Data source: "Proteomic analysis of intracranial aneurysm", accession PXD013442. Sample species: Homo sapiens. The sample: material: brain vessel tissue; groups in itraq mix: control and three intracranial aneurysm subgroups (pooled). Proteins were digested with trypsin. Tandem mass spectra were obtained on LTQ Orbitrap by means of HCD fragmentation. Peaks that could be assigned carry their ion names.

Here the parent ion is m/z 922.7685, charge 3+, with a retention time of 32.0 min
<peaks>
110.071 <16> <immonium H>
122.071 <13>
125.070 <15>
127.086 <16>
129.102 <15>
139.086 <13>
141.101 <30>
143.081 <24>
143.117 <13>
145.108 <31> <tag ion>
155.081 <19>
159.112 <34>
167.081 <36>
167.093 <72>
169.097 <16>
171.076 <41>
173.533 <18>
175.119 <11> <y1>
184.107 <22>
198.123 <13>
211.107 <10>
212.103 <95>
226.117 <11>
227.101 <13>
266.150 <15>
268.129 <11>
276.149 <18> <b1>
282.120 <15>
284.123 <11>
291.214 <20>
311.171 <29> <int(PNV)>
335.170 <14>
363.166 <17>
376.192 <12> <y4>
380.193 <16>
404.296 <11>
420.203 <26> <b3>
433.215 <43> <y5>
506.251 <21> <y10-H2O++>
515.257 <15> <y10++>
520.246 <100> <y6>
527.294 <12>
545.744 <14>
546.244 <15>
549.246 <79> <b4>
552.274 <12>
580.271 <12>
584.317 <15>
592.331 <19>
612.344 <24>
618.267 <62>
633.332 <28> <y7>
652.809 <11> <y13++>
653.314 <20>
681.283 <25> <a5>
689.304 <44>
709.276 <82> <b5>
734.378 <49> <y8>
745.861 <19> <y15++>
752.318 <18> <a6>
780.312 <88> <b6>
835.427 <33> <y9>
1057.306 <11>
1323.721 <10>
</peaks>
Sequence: [iTRAQ4plex]-MSGEC[Carbamidomethyl]APNVSVSVSTSH[Carbamidomethyl]TTISGGGSR (confidence 0.90)
Monoisotopic mass: 2765.2830 Da | Observed mass: 2765.284 Da | Order not shown by the fragments: S2-G3, P7-V11, S12-V13, S14-S16, G23-S25